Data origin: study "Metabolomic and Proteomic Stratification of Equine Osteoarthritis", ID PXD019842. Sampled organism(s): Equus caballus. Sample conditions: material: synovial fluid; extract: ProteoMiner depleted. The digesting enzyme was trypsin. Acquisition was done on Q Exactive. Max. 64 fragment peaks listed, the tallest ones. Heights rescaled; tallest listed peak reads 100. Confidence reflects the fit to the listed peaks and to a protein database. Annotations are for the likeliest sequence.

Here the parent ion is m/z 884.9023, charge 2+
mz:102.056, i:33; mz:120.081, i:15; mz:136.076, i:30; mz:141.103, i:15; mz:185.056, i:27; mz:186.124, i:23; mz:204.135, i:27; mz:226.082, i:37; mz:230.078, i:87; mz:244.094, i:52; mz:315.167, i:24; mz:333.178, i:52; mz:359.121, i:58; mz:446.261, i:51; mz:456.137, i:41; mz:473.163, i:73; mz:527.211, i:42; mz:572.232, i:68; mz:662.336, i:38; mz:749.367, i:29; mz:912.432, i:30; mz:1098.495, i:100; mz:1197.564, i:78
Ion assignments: y2 at 333.178; y3 at 446.261; y5 at 662.336; y6 at 749.367; y7 at 912.432; y9 at 1098.495; y10 at 1197.564; b2 at 230.078; b3 at 359.121; b4 at 473.163; b5 at 572.232; y2-H2O at 315.167; b4-NH3 at 456.137; NE-H2O internal at 226.082; NE internal at 244.094; imm E at 102.056; imm Y at 136.076
Candidates: {"DNENVVGEYSSELE(+57.02)K": "60%", "DNENVVGEYSSELEK(+57.02)": "10%"}